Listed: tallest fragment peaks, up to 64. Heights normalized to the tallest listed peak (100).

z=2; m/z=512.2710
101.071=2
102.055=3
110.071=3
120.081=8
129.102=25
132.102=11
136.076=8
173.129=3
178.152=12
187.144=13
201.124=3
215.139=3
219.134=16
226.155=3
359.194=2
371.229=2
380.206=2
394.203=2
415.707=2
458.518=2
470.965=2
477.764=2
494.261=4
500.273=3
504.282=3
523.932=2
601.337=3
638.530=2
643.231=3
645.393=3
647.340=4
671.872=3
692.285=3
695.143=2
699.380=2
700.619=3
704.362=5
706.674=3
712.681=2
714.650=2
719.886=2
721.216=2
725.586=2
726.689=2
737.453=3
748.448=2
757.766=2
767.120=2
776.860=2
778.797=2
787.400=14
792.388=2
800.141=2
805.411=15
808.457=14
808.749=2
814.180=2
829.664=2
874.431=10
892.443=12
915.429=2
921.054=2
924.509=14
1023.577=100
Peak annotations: [(219.134, "y2"), (805.411, "b7"), (787.400, "b7-H2O"), (892.443, "b8"), (132.102, "y1"), (874.431, "b8-H2O"), (120.081, "imm(F)"), (704.362, "b6"), (647.340, "b5"), (201.124, "y2-H2O"), (500.273, "b4"), (102.055, "imm(E)"), (394.203, "b7-H2O++"), (371.229, "b3"), (359.194, "y4-H2O")]
Candidate: KEIEFGTSL
Chance of being right: 99%
Modifications: none; Formula: C46H74N10O16; Theoretical neutral mass: 1022.5284 Da; Precursor error: -1.0 ppm; Cleavages seen: 6 of 8; From protein: Protein 4.1 (EPB41, P11171); Position in protein: 114-122; Species: Homo sapiens; Observed mass: 1022.527 Da; Residues the ladder does not order: K1-I3

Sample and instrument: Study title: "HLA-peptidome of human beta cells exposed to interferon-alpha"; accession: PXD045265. Organism(s): Homo sapiens. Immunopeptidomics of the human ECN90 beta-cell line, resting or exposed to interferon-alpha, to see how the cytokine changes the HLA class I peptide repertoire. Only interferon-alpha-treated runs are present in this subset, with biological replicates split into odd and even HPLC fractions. Sample details: strain: ECN90 beta-cell line; material: pancreatic beta cells; treatment: interferon-alpha; fraction: even HPLC fractions pool. Was there a digestion step? No, the peptides were measured without protease treatment. The mass spectrometer was Q Exactive HF.